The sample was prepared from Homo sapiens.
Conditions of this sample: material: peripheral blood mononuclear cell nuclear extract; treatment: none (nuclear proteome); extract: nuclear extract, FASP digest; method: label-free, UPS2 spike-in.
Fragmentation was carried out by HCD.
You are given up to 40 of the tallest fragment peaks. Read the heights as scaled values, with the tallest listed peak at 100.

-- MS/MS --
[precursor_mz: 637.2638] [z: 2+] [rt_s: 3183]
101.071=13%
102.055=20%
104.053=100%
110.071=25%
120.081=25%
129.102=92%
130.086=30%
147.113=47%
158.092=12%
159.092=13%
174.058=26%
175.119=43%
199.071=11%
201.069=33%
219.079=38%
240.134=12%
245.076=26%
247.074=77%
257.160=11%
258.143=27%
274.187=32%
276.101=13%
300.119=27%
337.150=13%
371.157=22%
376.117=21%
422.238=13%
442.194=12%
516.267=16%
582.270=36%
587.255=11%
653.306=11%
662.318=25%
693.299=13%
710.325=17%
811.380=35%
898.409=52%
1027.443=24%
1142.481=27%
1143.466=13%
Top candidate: MDESTQC(cam)FQK
Reliability: 0.99
Modified residues: carbamidomethylation on C7 | Calculated monoisotopic mass: 1272.5115 Da | Error: +1.2 ppm | Intensity explained: 67% | Source protein: Kinetochore-associated protein DSN1 homolog (DSN1, Q9H410) | Protein's organism: Homo sapiens | Neutral mass: 1272.513 Da | Stretches of unproven order: F8-Q9
Labelled peaks:
immonium M 104.053
y1-H2O 129.102
b2 247.074
y7 898.409
y1 147.113
a2 219.079
y4 582.270
y6 811.380
y1-NH3 130.086
y2-NH3 258.143
y9 1142.481
internal DE 245.076
immonium F 120.081
y8 1027.443
b3 376.117
immonium E 102.055
y5 710.325
immonium Q 101.071
y5-NH3 693.299
y3 422.238
y2-H2O 257.160